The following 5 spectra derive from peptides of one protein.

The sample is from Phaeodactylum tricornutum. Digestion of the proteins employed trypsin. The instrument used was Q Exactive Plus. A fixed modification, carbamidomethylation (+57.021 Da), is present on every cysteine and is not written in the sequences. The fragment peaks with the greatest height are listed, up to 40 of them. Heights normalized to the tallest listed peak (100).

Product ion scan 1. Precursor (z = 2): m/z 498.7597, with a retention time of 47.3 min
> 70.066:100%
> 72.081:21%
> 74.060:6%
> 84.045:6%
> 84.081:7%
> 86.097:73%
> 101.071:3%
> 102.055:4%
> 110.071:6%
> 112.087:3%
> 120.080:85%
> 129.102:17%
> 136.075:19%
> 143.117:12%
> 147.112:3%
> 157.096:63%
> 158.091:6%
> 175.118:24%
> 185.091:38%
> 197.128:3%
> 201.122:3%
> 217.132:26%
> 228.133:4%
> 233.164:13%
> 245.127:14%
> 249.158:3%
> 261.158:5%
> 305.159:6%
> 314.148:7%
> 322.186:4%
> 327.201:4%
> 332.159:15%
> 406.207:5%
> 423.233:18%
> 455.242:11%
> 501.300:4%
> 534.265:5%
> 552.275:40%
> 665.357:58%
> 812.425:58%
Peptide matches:
1) SPFLETFR (prob. 99%)
Ions assigned: 70.07 is imm. P, 74.06 is imm. T, 84.05 is imm. E-H2O, 86.10 is imm. L/I, 102.06 is imm. E, 112.09 is imm. R-NH3, 120.08 is imm. F, 157.10 is a2, 158.09 is y1-NH3, 175.12 is y1, 185.09 is b2, 217.13 is PF-CO internal, 233.16 is FL-CO internal, 245.13 is PF internal, 261.16 is FL internal, 305.16 is y2-NH3, 314.15 is b3-H2O, 322.19 is y2, 332.16 is b3, 406.21 is y3-NH3, 423.23 is y3, 455.24 is y7 2+, 534.27 is y4-H2O, 552.28 is y4, 665.36 is y5, 812.43 is y6

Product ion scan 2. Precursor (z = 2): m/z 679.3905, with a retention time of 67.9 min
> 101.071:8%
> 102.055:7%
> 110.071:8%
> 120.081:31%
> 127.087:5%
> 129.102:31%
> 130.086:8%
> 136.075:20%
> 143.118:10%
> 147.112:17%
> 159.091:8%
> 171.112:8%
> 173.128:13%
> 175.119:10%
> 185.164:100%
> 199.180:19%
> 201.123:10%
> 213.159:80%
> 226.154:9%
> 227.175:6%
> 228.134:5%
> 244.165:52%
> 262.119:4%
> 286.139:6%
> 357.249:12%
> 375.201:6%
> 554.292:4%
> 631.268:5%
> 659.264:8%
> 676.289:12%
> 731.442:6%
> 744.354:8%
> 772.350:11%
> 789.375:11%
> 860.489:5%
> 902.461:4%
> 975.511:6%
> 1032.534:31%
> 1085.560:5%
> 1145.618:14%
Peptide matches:
1) VLIGDEFNLLPK (prob. 99%)
Ions assigned: 102.06 is imm. E, 120.08 is imm. F, 129.10 is y1-H2O, 130.09 is y1-NH3, 143.12 is IG-CO internal, 147.11 is y1, 171.11 is IG internal, 185.16 is a2, 199.18 is LI-CO internal, 213.16 is b2, 226.15 is y2-H2O, 227.18 is LI internal, 228.13 is NL internal, 244.17 is y2, 262.12 is FN internal, 286.14 is IGD internal, 357.25 is y3, 375.20 is FNL internal, 731.44 is y6, 860.49 is y7, 975.51 is y8, 1032.53 is y9, 1145.62 is y10

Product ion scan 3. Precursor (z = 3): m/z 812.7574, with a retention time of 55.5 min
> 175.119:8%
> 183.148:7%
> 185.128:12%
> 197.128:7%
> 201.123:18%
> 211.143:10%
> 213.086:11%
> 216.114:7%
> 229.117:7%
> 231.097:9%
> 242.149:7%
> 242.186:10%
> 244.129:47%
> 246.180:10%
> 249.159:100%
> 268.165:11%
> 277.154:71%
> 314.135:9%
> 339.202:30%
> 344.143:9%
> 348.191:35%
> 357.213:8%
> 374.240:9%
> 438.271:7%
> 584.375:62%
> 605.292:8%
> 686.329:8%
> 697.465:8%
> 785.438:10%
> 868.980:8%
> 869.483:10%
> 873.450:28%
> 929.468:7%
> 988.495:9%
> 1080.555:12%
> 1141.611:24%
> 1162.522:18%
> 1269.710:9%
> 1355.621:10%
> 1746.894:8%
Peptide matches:
1) YLALTEPDTYKGEEEIPLQVK (prob. 99%)
Ions assigned: 183.15 is IP-CO internal, 185.13 is LA internal, 211.14 is IP internal, 213.09 is PD internal, 231.10 is TE internal, 242.15 is LQ internal, 246.18 is y2, 249.16 is a2, 277.15 is b2, 314.14 is PDT internal, 339.20 is PLQ internal, 348.19 is b3, 357.21 is y3-NH3, 374.24 is y3, 438.27 is PLQV internal, 584.38 is y5, 605.29 is PDTYK internal, 697.47 is y6, 873.45 is y15 2+, 988.50 is y17 2+, 1080.56 is y19 2+, 1141.61 is y10, 1269.71 is y11

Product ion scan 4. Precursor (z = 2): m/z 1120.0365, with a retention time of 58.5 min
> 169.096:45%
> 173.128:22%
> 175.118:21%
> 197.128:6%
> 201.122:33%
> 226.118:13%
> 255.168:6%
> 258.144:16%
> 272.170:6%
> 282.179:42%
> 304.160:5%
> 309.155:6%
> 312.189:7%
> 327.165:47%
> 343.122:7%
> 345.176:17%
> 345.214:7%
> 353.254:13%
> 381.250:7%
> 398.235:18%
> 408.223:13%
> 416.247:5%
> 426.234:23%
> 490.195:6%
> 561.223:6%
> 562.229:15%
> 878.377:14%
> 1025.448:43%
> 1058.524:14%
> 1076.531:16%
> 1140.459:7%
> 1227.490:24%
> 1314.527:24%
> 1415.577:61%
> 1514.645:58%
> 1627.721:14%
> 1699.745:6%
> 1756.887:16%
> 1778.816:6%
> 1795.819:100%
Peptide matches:
1) SLGSVPAIVTSSDFGNSANMER (prob. 99%)
Ions assigned: 169.10 is PA internal, 173.13 is a2, 175.12 is y1, 197.13 is VP internal, 201.12 is b2, 258.14 is b3, 282.18 is PAI internal, 304.16 is y2, 327.17 is b4-H2O, 345.18 is b4, 381.25 is VPAI internal, 426.23 is b5-H2O, 878.38 is y8, 1025.45 is y9, 1076.53 is y21 2+, 1140.46 is y10, 1227.49 is y11, 1314.53 is y12, 1415.58 is y13, 1514.65 is y14, 1627.72 is y15, 1778.82 is y17-NH3, 1795.82 is y17

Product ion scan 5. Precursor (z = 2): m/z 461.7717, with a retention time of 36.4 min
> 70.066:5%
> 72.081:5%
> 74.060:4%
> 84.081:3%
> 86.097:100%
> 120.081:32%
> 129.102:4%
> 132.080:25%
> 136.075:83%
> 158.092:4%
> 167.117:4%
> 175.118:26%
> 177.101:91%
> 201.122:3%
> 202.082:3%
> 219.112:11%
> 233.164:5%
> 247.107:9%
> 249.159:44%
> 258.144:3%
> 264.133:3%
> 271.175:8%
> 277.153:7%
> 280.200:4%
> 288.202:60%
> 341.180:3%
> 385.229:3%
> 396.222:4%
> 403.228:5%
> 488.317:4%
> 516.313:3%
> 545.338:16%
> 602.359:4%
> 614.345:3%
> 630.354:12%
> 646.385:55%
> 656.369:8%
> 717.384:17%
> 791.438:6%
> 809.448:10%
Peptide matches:
1) LYTGSILR (prob. 99%)
Ions assigned: 74.06 is imm. T, 86.10 is imm. L/I, 136.08 is imm. Y, 158.09 is y1-NH3, 175.12 is y1, 201.12 is SI internal, 249.16 is a2, 258.14 is GSI internal, 271.18 is y2-NH3, 277.15 is b2, 288.20 is y2, 396.22 is y7-H2O 2+, 488.32 is y4, 545.34 is y5, 646.39 is y6, 791.44 is y7-H2O, 809.45 is y7

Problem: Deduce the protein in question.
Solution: Heat shock protein 90 (PTTT1_LOCUS36965, A0A8J9SS28).

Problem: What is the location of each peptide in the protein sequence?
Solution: YLALTEPDTYKGEEEIPLQVK (51-71), VLIGDEFNLLPK (364-375), SPFLETFR (523-530), LYTGSILR (598-605), SLGSVPAIVTSSDFGNSANMER (612-633).

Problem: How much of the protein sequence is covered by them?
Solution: covered=71; length=716 residues; coverage=10%